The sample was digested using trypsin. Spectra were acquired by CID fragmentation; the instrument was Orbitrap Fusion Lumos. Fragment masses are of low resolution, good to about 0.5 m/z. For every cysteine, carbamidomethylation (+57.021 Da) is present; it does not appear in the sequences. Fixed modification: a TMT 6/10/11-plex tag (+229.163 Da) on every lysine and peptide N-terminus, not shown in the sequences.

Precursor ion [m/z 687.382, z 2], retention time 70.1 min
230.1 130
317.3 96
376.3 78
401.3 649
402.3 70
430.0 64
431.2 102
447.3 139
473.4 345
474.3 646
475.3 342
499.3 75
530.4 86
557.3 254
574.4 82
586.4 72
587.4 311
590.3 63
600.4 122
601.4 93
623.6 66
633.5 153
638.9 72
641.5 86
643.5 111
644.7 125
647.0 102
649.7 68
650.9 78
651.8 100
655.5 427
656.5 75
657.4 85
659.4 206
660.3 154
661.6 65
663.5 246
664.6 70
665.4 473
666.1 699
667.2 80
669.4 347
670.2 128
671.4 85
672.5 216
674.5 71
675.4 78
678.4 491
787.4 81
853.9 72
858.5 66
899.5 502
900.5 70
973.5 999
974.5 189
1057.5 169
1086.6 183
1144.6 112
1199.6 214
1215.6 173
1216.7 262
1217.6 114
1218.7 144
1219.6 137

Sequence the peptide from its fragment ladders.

For precursor m/z 687.382 and charge 2+: neutral mass 1372.749 Da.

Take water plus a proton (19.018) as the start and read the y series from the C-terminus:
y(n) 401.3: +382.3 = a stretch that the mass alone does not identify
y(n) 587.4: +186.1 = perhaps W, or A + D, or E + G, or S + V (order unknown)
y(n) 899.5: +312.1 = perhaps R + R
y(n) 1057.5: +158.0 = perhaps A + S, or G + T (order unknown)
From: last y ion; to: whole peptide (MH+); difference: 316.3 = S with the terminal +229.16

The b ions, taken from the N-terminus, build up from a proton (1.007):
b1 317.3: +316.3 = S with the terminal +229.16
b(n) 659.4: +342.1 = perhaps R + W (order unknown)
b(n) 787.4: +128.0 = Q
b(n) 858.5: +71.1 = A
b(n) 973.5: +115.0 = D
b(n) 1086.6: +113.1 = L/I
b(n) 1199.6: +113.0 = L/I
Between the last b ion and the whole peptide (MH+ - H2O): 156.1 = R

Across the two ladders, b 659.4 to the complement of y 899.5: 184.1 = perhaps A + L/I, or P + S (order unknown)

Partial sequence: S<gap 158.0><gap 184.1>QADLLR. L is written for L/I.

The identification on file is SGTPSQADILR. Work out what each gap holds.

The gap of 158.0 is GT, calculated 158.069.
The gap of 184.1 is PS, calculated 184.085.
Total: 1372.751 Da calculated, 1372.749 Da from the precursor.

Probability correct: 0.99
Fragment annotation:
317.3 b1+
401.3 y3+
402.3 y3+ 13C
447.3 a3+
499.3 y4-NH3+
587.4 y5+
659.4 b5+
678.4 prec-H2O++
787.4 b6+
858.5 b7+
899.5 y8+
900.5 y8+ 13C
973.5 b8+
974.5 b8+ 13C
1057.5 y10+
1086.6 b9+
1199.6 b10+